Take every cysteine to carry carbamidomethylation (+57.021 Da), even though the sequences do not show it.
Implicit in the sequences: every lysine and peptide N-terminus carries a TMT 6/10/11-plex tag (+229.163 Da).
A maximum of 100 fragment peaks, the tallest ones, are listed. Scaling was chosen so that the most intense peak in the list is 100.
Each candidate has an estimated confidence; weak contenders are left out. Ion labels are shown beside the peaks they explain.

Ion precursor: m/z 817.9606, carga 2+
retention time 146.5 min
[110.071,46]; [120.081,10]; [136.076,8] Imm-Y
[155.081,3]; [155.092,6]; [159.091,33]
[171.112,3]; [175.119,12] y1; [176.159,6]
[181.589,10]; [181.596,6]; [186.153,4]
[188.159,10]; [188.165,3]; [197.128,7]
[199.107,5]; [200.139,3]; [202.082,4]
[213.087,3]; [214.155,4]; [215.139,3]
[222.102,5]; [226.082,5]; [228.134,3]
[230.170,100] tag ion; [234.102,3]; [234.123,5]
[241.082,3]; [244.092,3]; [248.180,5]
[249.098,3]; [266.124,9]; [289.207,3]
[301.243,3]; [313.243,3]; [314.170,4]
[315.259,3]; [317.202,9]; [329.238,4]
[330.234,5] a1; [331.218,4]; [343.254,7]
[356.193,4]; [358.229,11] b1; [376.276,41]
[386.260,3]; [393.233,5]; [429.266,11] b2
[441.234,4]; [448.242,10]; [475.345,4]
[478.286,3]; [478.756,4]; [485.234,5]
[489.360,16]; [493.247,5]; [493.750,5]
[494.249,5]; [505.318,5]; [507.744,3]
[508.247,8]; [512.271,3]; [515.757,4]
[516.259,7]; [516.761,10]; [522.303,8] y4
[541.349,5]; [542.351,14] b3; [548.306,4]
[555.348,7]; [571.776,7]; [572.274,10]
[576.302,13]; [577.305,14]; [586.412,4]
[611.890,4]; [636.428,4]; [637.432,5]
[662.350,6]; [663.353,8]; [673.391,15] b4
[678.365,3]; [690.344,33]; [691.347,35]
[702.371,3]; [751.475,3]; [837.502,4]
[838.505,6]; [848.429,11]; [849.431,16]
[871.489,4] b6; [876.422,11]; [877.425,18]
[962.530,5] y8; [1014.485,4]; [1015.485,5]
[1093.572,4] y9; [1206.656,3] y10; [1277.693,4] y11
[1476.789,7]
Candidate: QALMPTLEALYR 90%
Formula: C71[13C]4H124N17[15N]O20S
Calculated monoisotopic mass: 1633.9065 Da
Share of listed intensity explained: 24%
Bonds covered: 7 of 11
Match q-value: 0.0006
Precursor neutral mass: 1633.907 Da
Likely interfering peptide: SMQNWHQLENLSNFIK, charge 3, m/z 816.43; its peaks: 376.276 = y1, 448.242 = b2, 489.360 = y2, 576.302 = b3, 636.428 = y3, 690.344 = b4, 837.502 = y5, 876.422 = b5

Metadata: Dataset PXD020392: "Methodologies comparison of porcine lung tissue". Biological source: Sus scrofa domesticus. Digestion was done with trypsin. MS/MS on Orbitrap Fusion Lumos, fragmentation by HCD.